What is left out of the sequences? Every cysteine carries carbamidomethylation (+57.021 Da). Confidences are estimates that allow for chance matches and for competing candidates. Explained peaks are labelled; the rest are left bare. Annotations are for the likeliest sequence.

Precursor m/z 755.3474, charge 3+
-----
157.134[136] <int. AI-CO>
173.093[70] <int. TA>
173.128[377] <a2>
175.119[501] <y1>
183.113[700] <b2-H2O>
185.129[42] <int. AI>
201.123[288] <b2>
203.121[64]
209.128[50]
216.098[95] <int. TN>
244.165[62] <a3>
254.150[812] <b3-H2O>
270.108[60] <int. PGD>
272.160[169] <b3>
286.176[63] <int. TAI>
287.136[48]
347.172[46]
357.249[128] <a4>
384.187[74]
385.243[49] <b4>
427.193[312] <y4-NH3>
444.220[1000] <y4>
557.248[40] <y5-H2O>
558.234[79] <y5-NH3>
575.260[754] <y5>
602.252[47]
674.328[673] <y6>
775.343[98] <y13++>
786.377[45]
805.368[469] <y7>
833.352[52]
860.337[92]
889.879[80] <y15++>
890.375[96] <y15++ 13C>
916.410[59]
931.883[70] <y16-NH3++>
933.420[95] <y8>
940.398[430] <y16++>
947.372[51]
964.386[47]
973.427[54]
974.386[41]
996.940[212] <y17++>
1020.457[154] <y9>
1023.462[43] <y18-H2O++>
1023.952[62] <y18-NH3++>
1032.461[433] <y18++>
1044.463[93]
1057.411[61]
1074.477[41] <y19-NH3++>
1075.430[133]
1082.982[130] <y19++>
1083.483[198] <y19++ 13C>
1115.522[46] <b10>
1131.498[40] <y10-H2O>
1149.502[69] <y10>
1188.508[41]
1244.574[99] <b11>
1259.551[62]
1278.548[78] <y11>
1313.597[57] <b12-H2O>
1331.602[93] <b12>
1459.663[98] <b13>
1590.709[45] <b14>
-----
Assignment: VTAITNDRDEESQMVMPGDR (99%)
Mods: none; Chemical formula: C90H150N28O36S2; Bond coverage: 15 of 19; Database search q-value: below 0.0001; Order taken from the database: N6-D7, R8-D9, P17-D19

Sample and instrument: Species: Glycine max. Soybean seeds were inoculated with the rhizobacteria Rhizobium sp. SL42, Hydrogenophaga sp. SL48, or both, with or without Bradyrhizobium japonicum, and grown under optimal or 150 mM NaCl conditions. Leaf proteomes were compared between inoculated and control plants to study growth promotion and salt stress responses. The proteins underwent trypsin digestion. Run on Q Exactive HF.